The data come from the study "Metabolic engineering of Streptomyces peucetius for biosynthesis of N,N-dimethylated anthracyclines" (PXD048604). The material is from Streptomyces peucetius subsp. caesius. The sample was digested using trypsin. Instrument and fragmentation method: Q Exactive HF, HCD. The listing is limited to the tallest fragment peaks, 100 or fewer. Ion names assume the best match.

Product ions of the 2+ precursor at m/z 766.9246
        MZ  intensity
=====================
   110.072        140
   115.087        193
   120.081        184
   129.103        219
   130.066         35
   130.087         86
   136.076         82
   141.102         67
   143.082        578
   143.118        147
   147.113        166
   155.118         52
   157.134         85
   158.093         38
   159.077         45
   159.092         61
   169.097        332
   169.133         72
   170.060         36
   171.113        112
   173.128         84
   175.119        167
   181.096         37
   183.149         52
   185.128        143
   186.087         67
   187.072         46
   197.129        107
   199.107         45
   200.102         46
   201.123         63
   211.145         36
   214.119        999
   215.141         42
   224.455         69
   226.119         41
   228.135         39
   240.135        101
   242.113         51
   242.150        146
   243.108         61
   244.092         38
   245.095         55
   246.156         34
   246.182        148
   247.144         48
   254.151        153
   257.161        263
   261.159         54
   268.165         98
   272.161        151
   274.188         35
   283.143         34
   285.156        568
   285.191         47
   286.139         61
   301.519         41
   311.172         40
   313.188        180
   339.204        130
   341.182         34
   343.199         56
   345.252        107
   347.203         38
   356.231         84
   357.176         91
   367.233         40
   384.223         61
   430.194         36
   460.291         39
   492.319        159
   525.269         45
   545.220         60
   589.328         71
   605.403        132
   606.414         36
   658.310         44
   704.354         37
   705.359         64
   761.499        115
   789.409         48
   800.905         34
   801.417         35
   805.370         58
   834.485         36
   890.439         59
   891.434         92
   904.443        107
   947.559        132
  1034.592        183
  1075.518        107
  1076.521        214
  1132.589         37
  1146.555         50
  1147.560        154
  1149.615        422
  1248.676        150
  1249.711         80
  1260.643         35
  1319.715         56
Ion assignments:
* 147.113 = y1
* 246.182 = y2
* 345.252 = y3
* 492.319 = y4
* 605.403 = y5
* 761.499 = y7
* 947.559 = y9
* 1034.592 = y10
* 1149.615 = y11
* 1248.676 = y12
* 1319.715 = y13
* 143.082 = b2
* 214.119 = b3
* 285.156 = b4
* 384.223 = b5
* 129.103 = y1-H2O
* 130.087 = y1-NH3
* 1132.589 = y11-NH3
* 115.087 = a2
* 257.161 = a4
* 356.231 = a5
* 143.118 = int(AV-CO)
* 159.077 = int(GE-CO)
* 171.113 = int(AV)
* 187.072 = int(GE)
* 242.150 = int(AAV)
* 244.092 = int(GEG)
* 247.144 = int(FV)
* 261.159 = int(LF)
* 286.139 = int(AVD)
* 313.188 = int(AAAV)
* 357.176 = int(AAVD)
* 120.081 = imm(F)
Candidate peptides: {"AAAAVDSGEGVLFVVK": "very strong"}
Modified residues: none | Formula: C69H113N17O22 | Precursor error: +6.5 ppm | Intensity explained: 56% | Bond coverage: 12 of 15 | Observed mass: 1531.835 Da | Order taken from the database: G8-E9, G10-V11